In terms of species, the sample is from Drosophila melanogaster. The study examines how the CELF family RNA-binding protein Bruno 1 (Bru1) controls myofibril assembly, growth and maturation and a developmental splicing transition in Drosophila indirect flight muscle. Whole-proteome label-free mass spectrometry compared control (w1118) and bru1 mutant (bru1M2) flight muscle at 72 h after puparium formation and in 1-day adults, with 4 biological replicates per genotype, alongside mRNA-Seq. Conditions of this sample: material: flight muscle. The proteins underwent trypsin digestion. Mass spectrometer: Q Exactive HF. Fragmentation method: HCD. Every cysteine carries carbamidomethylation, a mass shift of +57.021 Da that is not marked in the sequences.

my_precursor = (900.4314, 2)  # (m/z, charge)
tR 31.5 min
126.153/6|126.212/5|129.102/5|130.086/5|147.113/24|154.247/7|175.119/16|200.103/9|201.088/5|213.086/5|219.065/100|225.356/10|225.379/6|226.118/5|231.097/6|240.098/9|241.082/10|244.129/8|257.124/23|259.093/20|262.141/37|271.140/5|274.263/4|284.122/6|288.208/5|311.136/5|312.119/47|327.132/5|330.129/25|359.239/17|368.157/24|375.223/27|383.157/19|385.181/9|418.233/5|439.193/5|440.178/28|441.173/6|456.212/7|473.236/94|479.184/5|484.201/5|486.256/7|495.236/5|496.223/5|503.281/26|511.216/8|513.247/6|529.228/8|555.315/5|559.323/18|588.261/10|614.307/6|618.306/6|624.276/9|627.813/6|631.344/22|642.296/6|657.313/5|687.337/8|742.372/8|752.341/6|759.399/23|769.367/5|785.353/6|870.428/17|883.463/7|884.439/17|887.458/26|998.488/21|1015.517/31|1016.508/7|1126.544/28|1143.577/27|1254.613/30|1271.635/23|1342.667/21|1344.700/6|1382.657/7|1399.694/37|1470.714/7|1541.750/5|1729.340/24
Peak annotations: 129.102: y1-H2O | 130.086: y1-NH3 | 147.113: y1 | 200.103: internal-AQ | 201.088: internal-EA | 231.097: a2 | 241.082: b2-H2O | 244.129: y2-H2O | 257.124: internal-QQ | 259.093: b2 | 262.141: y2 | 271.140: internal-AAGA | 312.119: b3-H2O | 330.129: b3 | 375.223: y3 | 383.157: b4-H2O | 385.181: internal-QQQ | 440.178: b5-H2O | 486.256: y4-NH3 | 503.281: y4 | 511.216: b6-H2O | 529.228: b6 | 614.307: y5-NH3 | 627.813: y10-NH3^2 | 631.344: y5 | 742.372: y6-NH3 | 759.399: y6 | 785.353: b8 | 870.428: y7-NH3 | 887.458: y7 | 998.488: y8-NH3 | 1015.517: y8 | 1126.544: y9-NH3 | 1143.577: y9 | 1254.613: y10-NH3 | 1271.635: y10 | 1342.667: y11 | 1382.657: y12-NH3 | 1399.694: y12 | 1470.714: y13 | 1541.750: y14
Rank 1: EEAAGAQQQQQQQLDK
Assignment confidence: almost certain
Chemical formula: C72H118N24O30
Calculated monoisotopic mass: 1798.8446 Da
Precursor error: +2.0 ppm
Source protein: La-related protein Larp4B (Larp4B, Q9I7T7)
Position in protein: 1255-1270
Observed mass: 1798.848 Da